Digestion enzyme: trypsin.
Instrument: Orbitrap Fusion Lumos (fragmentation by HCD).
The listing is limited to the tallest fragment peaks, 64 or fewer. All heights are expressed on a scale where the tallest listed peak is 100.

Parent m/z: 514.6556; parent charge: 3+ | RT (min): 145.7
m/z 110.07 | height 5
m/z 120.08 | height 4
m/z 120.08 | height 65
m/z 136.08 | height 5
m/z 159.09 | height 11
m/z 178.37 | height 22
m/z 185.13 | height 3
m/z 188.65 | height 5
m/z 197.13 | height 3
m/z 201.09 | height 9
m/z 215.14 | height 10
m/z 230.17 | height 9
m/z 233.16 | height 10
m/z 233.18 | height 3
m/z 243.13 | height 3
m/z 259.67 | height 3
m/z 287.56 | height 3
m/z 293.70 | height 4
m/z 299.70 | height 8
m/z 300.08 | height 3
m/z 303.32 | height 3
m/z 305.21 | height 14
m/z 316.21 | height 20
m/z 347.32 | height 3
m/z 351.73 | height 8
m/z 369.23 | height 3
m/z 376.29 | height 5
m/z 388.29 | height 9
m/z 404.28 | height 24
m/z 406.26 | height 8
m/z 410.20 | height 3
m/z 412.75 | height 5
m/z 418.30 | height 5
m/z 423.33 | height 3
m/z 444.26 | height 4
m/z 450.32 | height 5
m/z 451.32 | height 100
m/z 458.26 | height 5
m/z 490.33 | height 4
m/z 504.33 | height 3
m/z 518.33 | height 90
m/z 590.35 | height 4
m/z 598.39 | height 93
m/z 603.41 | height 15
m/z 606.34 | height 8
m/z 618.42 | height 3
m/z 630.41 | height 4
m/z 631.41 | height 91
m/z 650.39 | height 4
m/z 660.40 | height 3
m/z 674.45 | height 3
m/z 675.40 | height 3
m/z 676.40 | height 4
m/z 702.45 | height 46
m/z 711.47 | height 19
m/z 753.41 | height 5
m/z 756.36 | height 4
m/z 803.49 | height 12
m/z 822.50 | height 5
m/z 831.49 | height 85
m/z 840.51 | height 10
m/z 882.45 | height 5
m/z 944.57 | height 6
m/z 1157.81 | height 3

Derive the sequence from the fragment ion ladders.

The precursor ion (m/z 514.6556, charge 3+) has a neutral mass of 1540.945 Da.

y series, C-terminal residue first, counted from water plus a proton (19.018):
y1 451.32: +432.30 = K(+304.21)
y2 598.39: +147.07 = F
y3 711.47: +113.08 = L/I
y4 840.51: +129.04 = E
Whole peptide (MH+) minus the last y ion: 701.44 = an unassigned stretch

b series | from N-terminus | start H+ (1.007):
b1 404.28: +403.27 = V with the terminal +304.21
b2 518.33: +114.05 = N
b3 631.41: +113.08 = L/I
b4 702.45: +71.04 = A
b5 831.49: +129.04 = E
b6 944.57: +113.08 = L/I
Step from the last b ion to MH+ less water: 579.37 = tentatively F + K(+304.21), order unknown

Assigned peptide [TMTpro]-VNLAELFK[TMTpro], theoretical mass 1540.947 Da. The steps do not tell L from I, so the letters chosen there are not shown by the ladders.

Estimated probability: 0.99
Annotation:
y1	451.32
y2	598.39
b3	631.41
b2	518.33
b5	831.49
F immonium	120.08
b4	702.45
b1	404.28
y3	711.47
a3	603.41
intact tag	305.21
a5	803.49
y4	840.51
EL-CO internal	215.14
AE internal	201.09
y2^2	299.70
b6	944.57
y4-H2O	822.50
a1	376.29
a2	490.33
EL internal	243.13
a4	674.45
LA internal	185.13